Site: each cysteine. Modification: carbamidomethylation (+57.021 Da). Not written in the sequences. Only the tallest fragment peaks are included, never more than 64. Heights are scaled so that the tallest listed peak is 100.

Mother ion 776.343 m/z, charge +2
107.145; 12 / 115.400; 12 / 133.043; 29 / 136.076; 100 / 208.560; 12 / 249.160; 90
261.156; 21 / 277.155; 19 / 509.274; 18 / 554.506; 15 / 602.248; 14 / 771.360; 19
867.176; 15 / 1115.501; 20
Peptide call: YLCDTQFDTFNK
Match probability: 0.90
Calculated monoisotopic mass: 1550.6711 Da
Bonds covered: 5 of 11
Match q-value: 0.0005
Protein match: GOLD domain-containing protein (H312_01360, A0A059F2J2)
Protein's organism: Anncaliia algerae
Precursor neutral mass: 1550.671 Da
Residues the ladder does not order: Y1-L2, D4-Q6, F7-D8, T9-F10, N11-K12
Explained peaks: 136.076 (Imm-Y); 249.160 (a2); 133.043 (Imm-C(cam)); 261.156 (y2); 1115.501 (y9); 771.360 (y6); 277.155 (b2); 509.274 (y4)

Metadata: The sample material stems from Anncaliia algerae. Experimental condition: material: purified polar tubes from germinated spores; extract: sequential extract: 2.5% SDS, then 2.5% SDS with 100 mM DTT. The sample was digested using trypsin. Instrument and fragmentation method: Q Exactive HF, HCD.